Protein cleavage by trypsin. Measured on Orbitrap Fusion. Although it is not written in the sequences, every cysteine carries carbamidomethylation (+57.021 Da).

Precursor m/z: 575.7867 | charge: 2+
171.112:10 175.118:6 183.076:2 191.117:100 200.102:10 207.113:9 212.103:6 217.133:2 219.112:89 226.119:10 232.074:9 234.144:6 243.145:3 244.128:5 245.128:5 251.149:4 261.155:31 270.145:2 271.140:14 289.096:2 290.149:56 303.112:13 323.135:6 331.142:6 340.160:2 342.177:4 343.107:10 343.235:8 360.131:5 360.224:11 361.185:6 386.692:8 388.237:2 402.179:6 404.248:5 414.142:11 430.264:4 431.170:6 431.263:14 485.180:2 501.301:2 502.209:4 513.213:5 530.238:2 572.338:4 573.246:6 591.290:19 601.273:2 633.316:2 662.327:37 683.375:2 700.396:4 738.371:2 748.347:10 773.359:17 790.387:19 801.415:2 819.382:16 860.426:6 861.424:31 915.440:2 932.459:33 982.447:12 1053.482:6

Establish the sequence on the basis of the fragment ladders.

Precursor: m/z 575.7867; charge: 2+; neutral mass: 1149.559 Da.

In the y series, reading runs from the C-terminus and begins at water plus a proton (19.018):
y2 261.155: +242.137 = possibly E + L/I, or K + N (order not shown)
y3 360.224: +99.069 = V
y4 431.263: +71.039 = A
y5 591.290: +160.027 = C(+57.02)
y6 662.327: +71.037 = A
y7 790.387: +128.060 = Q
y8 861.424: +71.037 = A
y9 932.459: +71.035 = A
MH+ minus the last y ion: 218.11 = possibly A + F (order not shown)

The b-ion series, read from the N-terminus, with a start of 1.007 (one proton):
b2 219.112: +218.105 = possibly A + F (order not shown)
b3 290.149: +71.037 = A
b4 361.185: +71.036 = A

From these steps alone: [gap 218.105]AAQACAV[gap 242.137].

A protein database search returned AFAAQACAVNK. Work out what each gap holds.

Gap 218.105 -> AF (218.106)
Gap 242.137 -> NK (242.138)
Peptide mass: 1149.560 Da (calculated).

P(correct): 99%
Matched peaks: 191.12: a2, 219.11: b2, 290.15: b3, 662.33: y6, 932.46: y9, 861.42: y8, 261.16: y2, 591.29: y5, 790.39: y7, 773.36: y7-NH3, 431.26: y4, 271.14: internal AAQ, 303.11: internal ACA, 360.22: y3, 200.10: internal AQ, 171.11: internal AV, 232.07: internal AC, 402.18: internal ACAV, 361.19: b4, 431.17: internal AQAC, 331.14: internal CAV, 244.13: y2-NH3, 360.13: internal QAC, 342.18: internal AAQA, 243.15: y2-H2O, 915.44: y9-NH3